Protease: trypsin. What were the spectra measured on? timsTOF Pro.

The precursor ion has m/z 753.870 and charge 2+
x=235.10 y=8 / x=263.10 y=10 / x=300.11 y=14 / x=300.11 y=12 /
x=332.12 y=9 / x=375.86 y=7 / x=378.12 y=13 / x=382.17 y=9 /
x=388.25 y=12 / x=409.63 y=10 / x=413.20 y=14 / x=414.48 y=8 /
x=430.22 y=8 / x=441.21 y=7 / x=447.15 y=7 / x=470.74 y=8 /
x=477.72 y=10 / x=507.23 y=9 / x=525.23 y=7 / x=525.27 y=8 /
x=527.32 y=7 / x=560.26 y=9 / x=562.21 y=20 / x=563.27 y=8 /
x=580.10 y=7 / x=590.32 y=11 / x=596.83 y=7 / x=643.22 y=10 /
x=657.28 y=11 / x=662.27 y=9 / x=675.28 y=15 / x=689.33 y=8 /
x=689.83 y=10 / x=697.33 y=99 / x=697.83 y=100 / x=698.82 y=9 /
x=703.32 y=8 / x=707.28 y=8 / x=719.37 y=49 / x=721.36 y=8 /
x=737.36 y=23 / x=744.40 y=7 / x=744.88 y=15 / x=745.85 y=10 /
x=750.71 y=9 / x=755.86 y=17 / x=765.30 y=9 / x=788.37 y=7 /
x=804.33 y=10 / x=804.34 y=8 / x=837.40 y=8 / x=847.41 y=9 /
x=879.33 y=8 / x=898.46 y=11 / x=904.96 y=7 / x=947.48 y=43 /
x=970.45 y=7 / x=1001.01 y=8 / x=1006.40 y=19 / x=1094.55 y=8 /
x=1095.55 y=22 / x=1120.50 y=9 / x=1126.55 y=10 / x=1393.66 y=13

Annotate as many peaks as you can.
697.83 y12++ 13C, 697.33 y12++, 719.37 y6, 947.48 y8, 562.21 int. PSDFD, 675.28 b6, 744.88 prec-H2O++, 413.20 b4, 1393.66 y12, 300.11 int. PSD, 388.25 y3, 657.28 b6-H2O, 590.32 y5, 560.26 b5, 1094.55 y9, 788.37 b7

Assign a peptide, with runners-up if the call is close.
LPSDFDIEMALQK - 99%

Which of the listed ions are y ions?
y3, y5, y6, y8, y9 and y12.

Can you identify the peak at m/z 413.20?
The identity of the m/z 413.20 peak is b4: the first 4 residues (LPSD), charge 1+.

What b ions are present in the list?
b4, b5, b6 and b7.